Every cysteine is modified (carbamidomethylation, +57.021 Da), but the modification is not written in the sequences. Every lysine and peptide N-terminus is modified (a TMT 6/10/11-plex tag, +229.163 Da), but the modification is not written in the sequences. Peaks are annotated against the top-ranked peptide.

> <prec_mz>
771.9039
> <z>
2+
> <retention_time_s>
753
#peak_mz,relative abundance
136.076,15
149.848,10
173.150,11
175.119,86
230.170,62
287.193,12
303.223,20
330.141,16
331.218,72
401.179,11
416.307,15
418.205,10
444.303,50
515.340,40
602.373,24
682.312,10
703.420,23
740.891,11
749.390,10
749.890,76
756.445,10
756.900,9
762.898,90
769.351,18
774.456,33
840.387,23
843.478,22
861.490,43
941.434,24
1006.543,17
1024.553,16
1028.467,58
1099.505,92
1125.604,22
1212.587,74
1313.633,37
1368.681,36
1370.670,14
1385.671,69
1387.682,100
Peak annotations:
175.119  y1 +R
418.205  y4 +AGD
682.312  y6 +YT
769.351  y7 +S
840.387  y8 +A
941.434  y9 +T
1028.467  y10 +S
1099.505  y11 +A
1212.587  y12 +I
331.218  b1 +T
444.303  b2 +I
515.340  b3 +A
602.373  b4 +S
703.420  b5 +T
774.456  b6 +A
861.490  b7 +S
1024.553  b8 +Y
1125.604  b9 +T
1368.681  b12 +AGD
330.141  y3-NH3
401.179  y4-NH3
756.445  b6-H2O
843.478  b7-H2O
1006.543  b8-H2O
303.223  a1
416.307  a2
762.898  precursor-H2O^2+
136.076  Imm-Y
230.170  tag ion
Match: TIASTASYTAGDR
Estimated confidence: high
Other contenders: none
Elemental formula: C62[13C]4H108N17[15N]O24; Monoisotopic mass: 1541.7888 Da; Precursor mass error: +2.9 ppm; Explained intensity: 74%; Observed mass: 1541.793 Da; Order not shown by the fragments: A10-D12

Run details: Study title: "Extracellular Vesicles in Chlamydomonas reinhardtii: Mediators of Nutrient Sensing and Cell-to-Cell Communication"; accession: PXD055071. The sample originates from Chlamydomonas reinhardtii. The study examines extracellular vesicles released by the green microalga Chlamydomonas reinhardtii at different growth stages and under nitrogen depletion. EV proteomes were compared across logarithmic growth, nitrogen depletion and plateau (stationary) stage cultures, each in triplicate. Recorded for this sample: material: extracellular vesicles from culture medium. Protease: trypsin. Run on Orbitrap Fusion, fragmented with HCD.